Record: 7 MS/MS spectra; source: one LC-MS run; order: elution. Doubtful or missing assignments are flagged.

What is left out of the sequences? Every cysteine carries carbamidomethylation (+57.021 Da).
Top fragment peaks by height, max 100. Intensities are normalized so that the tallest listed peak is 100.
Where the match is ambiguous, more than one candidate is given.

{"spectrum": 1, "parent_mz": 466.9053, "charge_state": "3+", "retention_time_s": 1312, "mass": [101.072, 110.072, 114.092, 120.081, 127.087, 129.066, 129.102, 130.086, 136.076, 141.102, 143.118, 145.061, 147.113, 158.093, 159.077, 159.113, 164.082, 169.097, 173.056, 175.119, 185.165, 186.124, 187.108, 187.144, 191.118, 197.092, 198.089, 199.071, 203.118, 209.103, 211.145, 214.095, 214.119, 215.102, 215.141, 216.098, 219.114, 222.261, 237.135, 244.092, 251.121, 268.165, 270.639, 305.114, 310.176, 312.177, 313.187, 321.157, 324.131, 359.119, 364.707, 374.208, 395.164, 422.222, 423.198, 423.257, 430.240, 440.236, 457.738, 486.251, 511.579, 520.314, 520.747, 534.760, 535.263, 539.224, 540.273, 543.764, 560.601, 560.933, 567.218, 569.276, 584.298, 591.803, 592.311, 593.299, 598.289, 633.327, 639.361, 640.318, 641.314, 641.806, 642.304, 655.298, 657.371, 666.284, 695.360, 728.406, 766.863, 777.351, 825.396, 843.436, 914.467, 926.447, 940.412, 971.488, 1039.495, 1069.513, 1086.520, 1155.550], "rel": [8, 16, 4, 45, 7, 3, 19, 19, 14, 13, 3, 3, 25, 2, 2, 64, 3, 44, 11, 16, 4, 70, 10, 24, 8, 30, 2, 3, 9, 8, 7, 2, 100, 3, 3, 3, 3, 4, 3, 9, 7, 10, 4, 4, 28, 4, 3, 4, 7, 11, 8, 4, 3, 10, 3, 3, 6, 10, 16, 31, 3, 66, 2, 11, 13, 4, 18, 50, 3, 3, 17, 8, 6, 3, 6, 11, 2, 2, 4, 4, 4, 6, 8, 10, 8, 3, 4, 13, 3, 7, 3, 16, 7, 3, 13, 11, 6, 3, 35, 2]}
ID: VNVN[Deamidated]GADAHPLYK
Probability: 0.99
Precursor mass error: +0.1 ppm; Source protein: Glutathione peroxidase (PSYICH_LOCUS2376, A0A9P0CMV6)
Peaks accounted for: b2 214.119; a2 186.124; y4 520.314; y10 2+ 543.764; y10 1086.520; y9 2+ 486.251; b2-NH3 197.092; y2 310.176; y1 147.113; y1-NH3 130.086; y1-H2O 129.102; y8 2+ 457.738; immonium H 110.072; y7 843.436; immonium Y 136.076; y10-H2O 2+ iso1 535.263; y6 728.406; int(N[Deamidated]G) 173.056; int(N[Deamidated]GAD) 359.119; y11 2+ 593.299; y10-H2O 2+ 534.760; y9 971.488; int(VN[Deamidated]-CO) 187.108; y7 2+ 422.222; int(N[Deamidated]GA) 244.092; y5 657.371; int(AH) 209.103; y12-NH3 2+ iso1 642.304; y6 2+ 364.707; int(GA-CO) 101.072; int(DAH) 324.131; y8 914.467; int(PL) 211.145; y12-NH3 2+ 641.806; y11-H2O 2+ 584.298; y12-H2O 2+ 641.314; int(PLY) 374.208; int(VN[Deamidated]) 215.102; y3 423.257; int(GA) 129.066; int(N[Deamidated]G-CO) 145.061; int(ADAH) 395.164; b3 313.187

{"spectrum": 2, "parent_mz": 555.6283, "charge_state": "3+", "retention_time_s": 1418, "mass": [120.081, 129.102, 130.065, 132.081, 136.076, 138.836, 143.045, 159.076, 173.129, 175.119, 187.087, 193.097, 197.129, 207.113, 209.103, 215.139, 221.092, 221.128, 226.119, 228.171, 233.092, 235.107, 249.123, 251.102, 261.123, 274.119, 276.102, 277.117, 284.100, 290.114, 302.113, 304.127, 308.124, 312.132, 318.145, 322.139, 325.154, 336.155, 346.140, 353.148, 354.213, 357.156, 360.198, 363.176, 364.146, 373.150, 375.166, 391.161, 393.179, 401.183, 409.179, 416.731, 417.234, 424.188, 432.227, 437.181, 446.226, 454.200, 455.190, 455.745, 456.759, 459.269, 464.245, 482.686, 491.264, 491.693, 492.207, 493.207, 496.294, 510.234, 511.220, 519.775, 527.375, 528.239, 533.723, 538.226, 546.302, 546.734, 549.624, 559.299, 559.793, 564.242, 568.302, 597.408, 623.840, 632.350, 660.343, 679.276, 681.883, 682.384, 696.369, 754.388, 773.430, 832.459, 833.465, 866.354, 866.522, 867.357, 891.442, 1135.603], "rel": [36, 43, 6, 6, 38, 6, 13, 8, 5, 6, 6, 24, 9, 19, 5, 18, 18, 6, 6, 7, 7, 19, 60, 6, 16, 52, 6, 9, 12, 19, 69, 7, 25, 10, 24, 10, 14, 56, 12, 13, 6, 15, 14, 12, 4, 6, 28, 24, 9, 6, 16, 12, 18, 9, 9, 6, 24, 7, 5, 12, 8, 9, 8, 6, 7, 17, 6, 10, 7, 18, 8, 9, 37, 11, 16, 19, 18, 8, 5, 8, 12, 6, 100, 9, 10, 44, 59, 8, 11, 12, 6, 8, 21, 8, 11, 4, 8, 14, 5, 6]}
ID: DWVKPGAHINSVGAGR picked at isotope +1
Probability: 0.99
Source protein: Ketimine reductase mu-crystallin (PSYICH_LOCUS1507, A0A9P0CHL8)
Peaks accounted for: y12 2+ 568.302; b2 302.113; y7 660.343; a2 274.119; y13 2+ 632.350; b8 2+ 446.226; y8 773.430; y6 546.302; y4 360.198; y9 2+ 455.745; int(PGAH) 363.176; b2-H2O 284.100; b10 2+ 559.793; y14 2+ iso1 682.384; y14 2+ 681.883; y13-NH3 2+ 623.840; y11 2+ 519.775; y5 459.269; y12-H2O 2+ 559.299; b7 754.388; y10 2+ 491.264; y1 175.119; b3 401.183; y12 1135.603; int(KPGA) 354.213; int(PGA) 226.119; b8 891.442; precursor-NH3 3+ 549.624

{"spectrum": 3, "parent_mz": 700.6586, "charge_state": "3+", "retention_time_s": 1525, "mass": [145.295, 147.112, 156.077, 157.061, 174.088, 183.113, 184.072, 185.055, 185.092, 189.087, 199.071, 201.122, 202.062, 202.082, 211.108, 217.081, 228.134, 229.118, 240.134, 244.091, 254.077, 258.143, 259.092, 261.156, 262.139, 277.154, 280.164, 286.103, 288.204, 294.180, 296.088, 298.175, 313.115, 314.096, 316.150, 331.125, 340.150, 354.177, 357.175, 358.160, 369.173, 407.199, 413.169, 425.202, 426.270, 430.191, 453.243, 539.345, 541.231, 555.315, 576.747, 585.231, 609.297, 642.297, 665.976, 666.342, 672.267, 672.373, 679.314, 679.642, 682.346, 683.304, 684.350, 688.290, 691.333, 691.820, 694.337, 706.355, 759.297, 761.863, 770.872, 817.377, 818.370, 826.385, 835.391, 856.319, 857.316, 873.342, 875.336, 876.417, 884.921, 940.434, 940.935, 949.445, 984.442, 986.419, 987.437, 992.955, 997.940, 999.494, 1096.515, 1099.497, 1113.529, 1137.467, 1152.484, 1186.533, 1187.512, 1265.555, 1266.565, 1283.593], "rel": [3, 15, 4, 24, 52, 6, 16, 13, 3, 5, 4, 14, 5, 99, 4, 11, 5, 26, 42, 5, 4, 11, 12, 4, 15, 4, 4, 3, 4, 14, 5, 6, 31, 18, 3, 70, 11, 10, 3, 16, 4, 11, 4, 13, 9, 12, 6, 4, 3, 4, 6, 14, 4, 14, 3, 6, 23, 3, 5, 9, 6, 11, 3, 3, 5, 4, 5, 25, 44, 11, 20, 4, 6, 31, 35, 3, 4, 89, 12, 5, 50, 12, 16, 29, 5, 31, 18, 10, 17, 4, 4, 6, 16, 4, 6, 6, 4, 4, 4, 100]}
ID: NSEVEEKPSLINSSCYDK picked at isotope +1
Probability: 0.99
Source protein: Glycine cleavage system H protein (PSYICH_LOCUS9288, A0A9P0GCI5)
Peaks accounted for: y11 1283.593; b2 202.082; y7 873.342; b3 331.125; a2 174.088; y15 2+ 884.921; y6 759.297; int(EK-H2O) 240.134; y14 2+ 835.391; b3-H2O 313.115; y8 986.419; y14-H2O 2+ 826.385; y16 2+ 949.445; int(EV) 229.118; y12 2+ 706.355; y5 672.267; y13 2+ 770.872; b3-NH3 314.096; b2-H2O 184.072; int(EVE) 358.160; b10 1113.529; y16-NH3 2+ 940.935; y2 262.139; y1 147.112; y11 2+ 642.297; y4 585.231; int(SL) 201.122; y3 425.202; b2-NH3 185.055; b4 430.191; y16-H2O 2+ 940.434; int(EE) 259.092; int(EVE-H2O) 340.150; int(EK) 258.143; int(SE) 217.081; y13-H2O 2+ 761.863; y3-H2O 407.199; y17 2+ 992.955; int(KPSL) 426.270; y9 1099.497; y10 1186.533; int(PSL) 298.175; int(SL-H2O) 183.113; y15-NH3 2+ 876.417; int(IN) 228.134; int(SE-CO) 189.087; y17-NH3 2+ 984.442; y11-NH3 1266.565; int(EV-H2O) 211.108; b4-NH3 413.169; int(PSL-H2O) 280.164; b10-NH3 1096.515; y7-NH3 iso1 857.316; int(SE-H2O) 199.071; b5-H2O 541.231; int(PS) 185.092; b6 688.290; int(SEV) 316.150; y7-NH3 856.319

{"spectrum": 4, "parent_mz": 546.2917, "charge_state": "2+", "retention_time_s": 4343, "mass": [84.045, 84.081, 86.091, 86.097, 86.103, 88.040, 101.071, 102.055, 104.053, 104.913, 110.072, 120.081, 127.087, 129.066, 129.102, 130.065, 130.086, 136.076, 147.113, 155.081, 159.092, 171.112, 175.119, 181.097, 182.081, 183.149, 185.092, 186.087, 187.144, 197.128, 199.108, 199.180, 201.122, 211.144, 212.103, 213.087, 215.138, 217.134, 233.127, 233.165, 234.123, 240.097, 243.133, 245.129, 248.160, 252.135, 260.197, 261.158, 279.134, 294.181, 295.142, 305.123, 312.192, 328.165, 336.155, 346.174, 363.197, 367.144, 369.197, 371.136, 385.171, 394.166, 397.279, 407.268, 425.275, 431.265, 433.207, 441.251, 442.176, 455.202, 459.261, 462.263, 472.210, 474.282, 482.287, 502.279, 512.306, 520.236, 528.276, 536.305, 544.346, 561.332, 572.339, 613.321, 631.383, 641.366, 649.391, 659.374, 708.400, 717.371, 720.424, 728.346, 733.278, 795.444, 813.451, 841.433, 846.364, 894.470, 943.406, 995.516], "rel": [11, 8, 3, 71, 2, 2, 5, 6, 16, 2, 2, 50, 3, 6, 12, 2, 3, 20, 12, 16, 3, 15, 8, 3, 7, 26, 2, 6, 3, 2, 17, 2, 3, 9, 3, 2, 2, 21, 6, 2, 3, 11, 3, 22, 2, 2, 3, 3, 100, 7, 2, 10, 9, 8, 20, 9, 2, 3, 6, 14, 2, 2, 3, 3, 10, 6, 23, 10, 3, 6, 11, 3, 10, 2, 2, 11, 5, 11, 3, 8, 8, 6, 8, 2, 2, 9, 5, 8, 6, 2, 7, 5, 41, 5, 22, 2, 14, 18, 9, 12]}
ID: FPTIISPGPY
Probability: 0.99
Precursor mass error: -1.0 ppm; Source protein: Aminopeptidase (PSYICH_LOCUS6241, A0A9P0CUU5); Peptide ends: one end was not made by the enzyme
Peaks accounted for: y2 279.134; immonium L/I 86.097; immonium F 120.081; y4 433.207; b8 813.451; b2 245.129; a2 217.134; immonium Y 136.076; y3 336.155; int(PT) 199.108; int(PG) 155.081; int(PT-CO) 171.112; b4 459.261; y5 520.236; b4-H2O 441.251; int(PTII) 425.275; int(PTI) 312.192; b6-H2O 641.366; b3 346.174; a5 544.346; b5 572.339; b6 659.374; b3-H2O 328.165; int(PTI-H2O) 294.181; y1 182.081; a4 431.265; b8-H2O 795.444; int(PTIIS) 512.306; int(PT-H2O) 181.097; int(PG-CO) 127.087; int(IS) 201.122; int(TI-CO) 187.144; int(TI) 215.138; a6 631.383; int(PGP) 252.135; int(SP) 185.092; int(TI-H2O) 197.128

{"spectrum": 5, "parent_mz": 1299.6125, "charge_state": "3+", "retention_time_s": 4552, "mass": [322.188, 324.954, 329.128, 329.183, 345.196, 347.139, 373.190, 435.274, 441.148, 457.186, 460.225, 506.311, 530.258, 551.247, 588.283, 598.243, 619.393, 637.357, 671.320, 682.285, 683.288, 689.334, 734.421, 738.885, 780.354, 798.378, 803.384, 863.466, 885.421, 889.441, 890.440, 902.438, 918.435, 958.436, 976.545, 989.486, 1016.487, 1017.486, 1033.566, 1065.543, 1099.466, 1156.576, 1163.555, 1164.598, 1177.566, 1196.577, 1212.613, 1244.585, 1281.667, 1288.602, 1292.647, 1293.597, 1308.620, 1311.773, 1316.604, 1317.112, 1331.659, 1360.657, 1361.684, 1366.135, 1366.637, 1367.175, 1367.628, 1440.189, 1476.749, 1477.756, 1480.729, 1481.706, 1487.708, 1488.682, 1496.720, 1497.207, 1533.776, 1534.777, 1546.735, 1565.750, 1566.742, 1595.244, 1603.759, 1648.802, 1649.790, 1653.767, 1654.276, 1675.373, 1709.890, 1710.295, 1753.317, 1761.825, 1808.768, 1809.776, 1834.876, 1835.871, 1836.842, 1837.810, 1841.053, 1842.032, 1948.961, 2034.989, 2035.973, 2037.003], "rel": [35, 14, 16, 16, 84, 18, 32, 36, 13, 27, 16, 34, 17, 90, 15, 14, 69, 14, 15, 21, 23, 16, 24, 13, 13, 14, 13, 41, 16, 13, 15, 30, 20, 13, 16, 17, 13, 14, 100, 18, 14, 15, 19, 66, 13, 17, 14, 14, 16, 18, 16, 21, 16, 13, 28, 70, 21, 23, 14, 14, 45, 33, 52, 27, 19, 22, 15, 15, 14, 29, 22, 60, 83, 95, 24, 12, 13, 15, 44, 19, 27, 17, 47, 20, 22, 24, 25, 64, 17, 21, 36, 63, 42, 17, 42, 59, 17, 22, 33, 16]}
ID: MGAISQTNVNFVGSHCGVSIGEDGPSQ[Deamidated]MGLEDLALFR picked at isotope +2
Probability: 0.80
Not ruled out: MGAISQTNVN[Deamidated]FVGSHCGVSIGEDGPSQMGLEDLALFR picked at isotope +2, 0.10
Source protein: transketolase (PSYICH_LOCUS4261, A0A9P0CRY4)
Peaks accounted for, taking the likeliest candidate: y9 1033.566; y14 1534.777; a4 345.196; y25 2+ 1317.112; y5 619.393; y10 1164.598; y33 2+ 1761.825; y17 1835.871; y28 2+ 1497.207; y31 2+ 1654.276; y26 2+ 1366.637; y30 2+ 1603.759; y7 863.466; y3 435.274; y2 322.188; y4 506.311; y19 2035.973; b4 373.190; b9 902.438; y28-NH3 2+ 1488.682; y15 1649.790; y27 2+ 1440.189; y33-NH3 2+ 1753.317; y29 2+ 1546.735; y6 734.421; y13 1477.756; y17 2+ 918.435; b11 1163.555; y24 2+ 1288.602; y18 1948.961; b9-NH3 885.421; int(ISQ) 329.183; b7 689.334; y8 976.545; b5 460.225; b6 588.283; y30-NH3 2+ 1595.244; b7-H2O 671.320; b27 2+ 1366.135; b10 iso1 1017.486; b10 1016.487; b8 803.384

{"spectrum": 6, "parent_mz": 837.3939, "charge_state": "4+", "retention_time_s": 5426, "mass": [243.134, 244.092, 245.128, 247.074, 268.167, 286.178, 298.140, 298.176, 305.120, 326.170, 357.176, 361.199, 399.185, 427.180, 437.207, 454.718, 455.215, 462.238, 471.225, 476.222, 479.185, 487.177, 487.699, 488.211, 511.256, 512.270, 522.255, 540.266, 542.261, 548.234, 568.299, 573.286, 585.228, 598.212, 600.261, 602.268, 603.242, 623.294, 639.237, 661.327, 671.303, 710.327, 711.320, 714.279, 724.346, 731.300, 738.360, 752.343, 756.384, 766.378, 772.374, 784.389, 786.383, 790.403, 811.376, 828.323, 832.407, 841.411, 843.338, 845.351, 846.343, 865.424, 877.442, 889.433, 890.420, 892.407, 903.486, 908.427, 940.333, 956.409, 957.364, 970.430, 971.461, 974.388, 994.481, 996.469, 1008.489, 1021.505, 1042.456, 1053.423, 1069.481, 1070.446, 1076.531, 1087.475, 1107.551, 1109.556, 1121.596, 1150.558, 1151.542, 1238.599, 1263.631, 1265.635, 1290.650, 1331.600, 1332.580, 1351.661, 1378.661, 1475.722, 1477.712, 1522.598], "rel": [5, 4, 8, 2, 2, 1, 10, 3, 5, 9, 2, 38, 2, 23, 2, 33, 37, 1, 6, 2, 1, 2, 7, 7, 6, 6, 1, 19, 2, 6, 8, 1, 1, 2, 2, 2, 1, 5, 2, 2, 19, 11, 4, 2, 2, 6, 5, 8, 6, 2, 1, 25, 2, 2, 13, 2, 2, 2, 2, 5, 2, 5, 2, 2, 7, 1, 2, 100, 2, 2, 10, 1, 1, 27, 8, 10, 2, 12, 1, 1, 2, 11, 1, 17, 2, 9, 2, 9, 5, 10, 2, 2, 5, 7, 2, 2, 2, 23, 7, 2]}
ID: MDLQNENEIPFPEAEIPDIELPTSFDWR picked at isotope +1
Probability: 0.99
Source protein: Cysteine proteinase (PSYICH_LOCUS10992, A0A9P0D6J4)
Peaks accounted for: y7 908.427; y2 361.199; int(EIPD) 455.215; y7 2+ 454.718; b8 974.388; y12 1475.722; int(PEAE) 427.180; int(PEAEI) 540.266; int(PFPEAE) 671.303; b9 1087.475; y6 811.376; y8 1021.505; y5 710.327; b9-NH3 1070.446; b8-NH3 957.364; int(PEA) 298.140; int(IPD) 326.170; y9 1150.558; int(PDIEL) 568.299; int(PF) 245.128; y7-H2O 890.420; b11 1331.600; b4 488.211; int(PTSFD) 548.234; b6 731.300; y8 2+ 511.256; int(PFPE) 471.225; int(EI) 243.134; y12 2+ 738.360; y4 623.294; b7 845.351; int(NE) 244.092; int(DLQ) 357.176; b6-NH3 714.279; int(NENE) 487.177; b2 247.074; int(PFPEA) 542.261; y13-NH3 2+ 786.383; y3 476.222; y10 1263.631; y11 1378.661; b5 602.268; b9-H2O 1069.481; b7-NH3 828.323; b5-NH3 585.228

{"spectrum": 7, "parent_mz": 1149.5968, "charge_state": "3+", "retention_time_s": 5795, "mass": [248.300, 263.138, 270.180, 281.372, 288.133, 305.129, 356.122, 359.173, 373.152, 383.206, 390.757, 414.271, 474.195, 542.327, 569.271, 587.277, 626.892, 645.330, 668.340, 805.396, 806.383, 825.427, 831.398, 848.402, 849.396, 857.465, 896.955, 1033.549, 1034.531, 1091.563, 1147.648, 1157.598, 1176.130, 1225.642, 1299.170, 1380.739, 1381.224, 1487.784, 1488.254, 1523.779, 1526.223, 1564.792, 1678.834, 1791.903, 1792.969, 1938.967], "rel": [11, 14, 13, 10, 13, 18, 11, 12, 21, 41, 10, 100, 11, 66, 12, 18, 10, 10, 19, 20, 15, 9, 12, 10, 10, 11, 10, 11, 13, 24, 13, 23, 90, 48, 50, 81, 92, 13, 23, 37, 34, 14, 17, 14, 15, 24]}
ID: LTWADVYFVGLLEFLNYMLGKDLSDGAPGLK picked at isotope +1
Probability: 0.99
Source protein: glutathione transferase (PSYICH_LOCUS1666, A0A9P0G8A0)
Peaks accounted for: y4 414.271; y22 2+ 1176.130; y25 2+ 1380.739; y6 542.327; y24 2+ 1299.170; y23 2+ 1225.642; b3-H2O 383.206; y18 1938.967; y12 1157.598; b6-H2O 668.340; b5 587.277; y16 1678.834; y17 1791.903; y15 1564.792; int(VY) 263.138; y19 2+ 1034.531; y27 2+ 1487.784; int(TW) 288.133; int(VGL) 270.180; b5-H2O 569.271; b7-H2O 831.398; y9 857.465; int(TWAD) 474.195; b7 849.396

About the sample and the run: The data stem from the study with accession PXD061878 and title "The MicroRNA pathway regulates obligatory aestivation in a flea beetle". Derived from Psylliodes chrysocephalus. Conditions of this sample: material: whole body, adult females (pool of 4). The peptides result from digestion with trypsin. Acquired on Q Exactive with HCD.